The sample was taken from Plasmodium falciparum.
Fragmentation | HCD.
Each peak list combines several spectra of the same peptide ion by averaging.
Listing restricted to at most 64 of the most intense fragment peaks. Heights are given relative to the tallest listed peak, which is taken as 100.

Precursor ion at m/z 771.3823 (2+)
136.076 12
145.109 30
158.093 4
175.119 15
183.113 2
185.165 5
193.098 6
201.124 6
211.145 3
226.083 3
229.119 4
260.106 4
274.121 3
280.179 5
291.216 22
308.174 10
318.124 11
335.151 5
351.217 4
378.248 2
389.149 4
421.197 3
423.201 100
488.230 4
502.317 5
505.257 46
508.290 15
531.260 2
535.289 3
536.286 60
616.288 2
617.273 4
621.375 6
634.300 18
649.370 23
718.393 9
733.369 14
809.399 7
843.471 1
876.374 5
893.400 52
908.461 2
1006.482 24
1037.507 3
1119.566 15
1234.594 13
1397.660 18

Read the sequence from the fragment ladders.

The precursor's neutral mass is 1540.750 Da, given m/z 771.3823 and charge 2+.

y series, C-terminal end first, starting from the mass of water plus a proton (19.018):
y1 175.119: +156.101 = R
y? 335.151: +160.032 = a gap consistent with C + G
y? 505.257: +170.106 = a gap consistent with A + V, or G + L/I
y? 634.300: +129.043 = E
y? 733.369: +99.069 = V
y? 893.400: +160.031 = a gap consistent with C + G
y? 1006.482: +113.082 = L/I
y? 1119.566: +113.084 = L/I
y? 1234.594: +115.028 = D
Intact peptide (MH+) less the final y ion: 307.16 = Y with the terminal +144.10

Starting from a proton (1.007), the b series reads from the N-terminus:
b1 308.174: +307.167 = Y with the terminal +144.10
b2 423.201: +115.027 = D
b3 536.286: +113.085 = L/I
b4 649.370: +113.084 = L/I
b? 809.399: +160.029 = a gap consistent with C + G
b? 908.461: +99.062 = V
b? 1037.507: +129.046 = E

That gives [+144.1021]-YDLL{160.029}VE{170.106}{160.032}R; these steps do not settle the rest. Each L may be isoleucine.

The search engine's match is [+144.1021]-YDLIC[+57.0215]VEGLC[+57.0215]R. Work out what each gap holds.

- C[+57.0215]: calculated 160.031, observed 160.029
- GL: calculated 170.106, observed 170.106
- C[+57.0215]: calculated 160.031, observed 160.032
Whole peptide: calculated 1540.750 Da, measured 1540.750.

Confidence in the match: 0.99
Matched peaks:
423.201	b2
536.286	b3
893.400	y7
505.257	y4
145.109	intact tag
1006.482	y8
649.370	b4
634.300	y5
508.290	a3
175.119	y1
1119.566	y9
733.369	y6
1234.594	y10
136.076	Y immonium
318.124	y2-NH3
308.174	b1
809.399	b5
621.375	a4
201.124	internal DL-CO
335.151	y2
280.179	a1
876.374	y7-NH3
488.230	y4-NH3
158.093	y1-NH3
229.119	internal DL
617.273	y5-NH3
389.149	internal C[+57.0215]VE
260.106	internal C[+57.0215]V
274.121	internal IC[+57.0215]
1037.507	b7
616.288	y5-H2O
908.461	b6